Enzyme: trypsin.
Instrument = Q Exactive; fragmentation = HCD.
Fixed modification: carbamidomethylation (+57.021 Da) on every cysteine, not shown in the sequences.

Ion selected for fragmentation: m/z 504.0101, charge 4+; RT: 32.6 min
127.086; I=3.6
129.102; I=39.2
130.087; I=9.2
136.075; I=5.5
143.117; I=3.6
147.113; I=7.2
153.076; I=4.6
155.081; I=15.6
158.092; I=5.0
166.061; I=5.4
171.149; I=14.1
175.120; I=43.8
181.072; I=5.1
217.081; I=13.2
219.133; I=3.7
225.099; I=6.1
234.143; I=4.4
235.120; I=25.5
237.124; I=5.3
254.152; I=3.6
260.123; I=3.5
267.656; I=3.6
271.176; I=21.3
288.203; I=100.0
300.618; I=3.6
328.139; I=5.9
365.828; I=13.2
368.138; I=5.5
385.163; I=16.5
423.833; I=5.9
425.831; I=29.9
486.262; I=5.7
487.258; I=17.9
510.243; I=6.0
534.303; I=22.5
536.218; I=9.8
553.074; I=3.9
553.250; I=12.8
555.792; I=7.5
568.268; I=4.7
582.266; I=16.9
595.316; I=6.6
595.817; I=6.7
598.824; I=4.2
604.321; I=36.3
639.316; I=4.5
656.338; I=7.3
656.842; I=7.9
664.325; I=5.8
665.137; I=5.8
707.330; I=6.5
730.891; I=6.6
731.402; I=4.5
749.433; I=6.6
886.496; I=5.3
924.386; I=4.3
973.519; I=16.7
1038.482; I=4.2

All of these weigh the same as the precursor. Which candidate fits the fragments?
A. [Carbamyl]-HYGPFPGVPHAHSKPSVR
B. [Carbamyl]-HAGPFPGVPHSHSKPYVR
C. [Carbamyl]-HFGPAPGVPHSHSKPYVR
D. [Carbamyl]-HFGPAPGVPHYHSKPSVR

C ([Carbamyl]-HFGPAPGVPHSHSKPYVR). Matched b and y ion counts: 2 for A, 14 for B, 16 for C and 11 for D.

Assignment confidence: 0.90
Annotated peaks: 136.075: imm(Y), 153.076: a1, 158.092: y1-NH3, 175.120: y1, 181.072: b1, 219.133: y3 2+, 254.152: int. PGV, 267.656: y4 2+, 328.139: b2, 385.163: b3, 487.258: y8 2+, 534.303: y4, 553.250: b5, 555.792: y9 2+, 595.316: y10-H2O 2+, 595.817: y10-NH3 2+, 604.321: y10 2+, 707.330: b7, 730.891: y13 2+, 749.433: y6, 886.496: y7, 973.519: y8